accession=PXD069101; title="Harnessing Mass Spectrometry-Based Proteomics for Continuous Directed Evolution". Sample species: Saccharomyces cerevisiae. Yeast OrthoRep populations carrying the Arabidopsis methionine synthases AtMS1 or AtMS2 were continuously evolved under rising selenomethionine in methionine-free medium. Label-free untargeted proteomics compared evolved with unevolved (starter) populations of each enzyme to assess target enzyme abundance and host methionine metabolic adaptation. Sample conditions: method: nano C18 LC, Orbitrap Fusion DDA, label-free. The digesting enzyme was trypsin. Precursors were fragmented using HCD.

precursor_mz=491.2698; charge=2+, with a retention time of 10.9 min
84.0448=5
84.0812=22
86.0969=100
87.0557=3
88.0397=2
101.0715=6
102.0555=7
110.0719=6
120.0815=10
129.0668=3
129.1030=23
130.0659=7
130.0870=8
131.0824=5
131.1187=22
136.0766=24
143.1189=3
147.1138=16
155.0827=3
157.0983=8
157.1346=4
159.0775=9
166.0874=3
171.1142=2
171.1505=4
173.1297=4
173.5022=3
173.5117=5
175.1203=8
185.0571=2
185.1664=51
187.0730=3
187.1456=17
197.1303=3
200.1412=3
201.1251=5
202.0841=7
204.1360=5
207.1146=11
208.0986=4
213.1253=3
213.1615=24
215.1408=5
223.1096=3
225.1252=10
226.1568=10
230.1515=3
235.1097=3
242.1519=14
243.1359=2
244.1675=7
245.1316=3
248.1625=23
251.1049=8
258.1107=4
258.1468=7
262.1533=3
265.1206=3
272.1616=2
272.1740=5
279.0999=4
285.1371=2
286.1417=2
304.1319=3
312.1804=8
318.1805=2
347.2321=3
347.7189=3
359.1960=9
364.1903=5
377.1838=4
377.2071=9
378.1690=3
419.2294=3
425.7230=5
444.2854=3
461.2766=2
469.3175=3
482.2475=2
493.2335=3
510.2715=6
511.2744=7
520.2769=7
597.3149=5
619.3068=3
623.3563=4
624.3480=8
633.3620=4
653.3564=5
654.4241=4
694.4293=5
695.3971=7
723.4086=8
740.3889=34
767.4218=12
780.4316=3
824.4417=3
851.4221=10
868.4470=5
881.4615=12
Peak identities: E-H2O immonium 84.0448 | K-NH3 immonium 84.0812 | L/I immonium 86.0969 | Q immonium 101.0715 | E immonium 102.0555 | y1-H2O 129.1030 | y1-NH3 130.0870 | Y immonium 136.0766 | y1 147.1138 | b2-NH3 225.1252 | y2-H2O 230.1515 | b2 242.1519 | y2 248.1625 | y3-H2O 359.1960 | int. SYI 364.1903 | y3 377.2071 | y7-H2O++ 425.7230 | int. SYIE 493.2335 | y5 653.3564 | y6 740.3889 | y7-NH3 851.4221 | y7 868.4470
Proposed peptide: LQSYIETK, 99%
Modifications: none | Molecular formula: C44H72N10O15 | Monoisotopic mass: 980.5179 Da | Backbone bonds with an ion: 6 of 7 | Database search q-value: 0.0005 | Taxon: Saccharomyces cerevisiae | Neutral mass: 980.525 Da | Order taken from the database: Y4-I5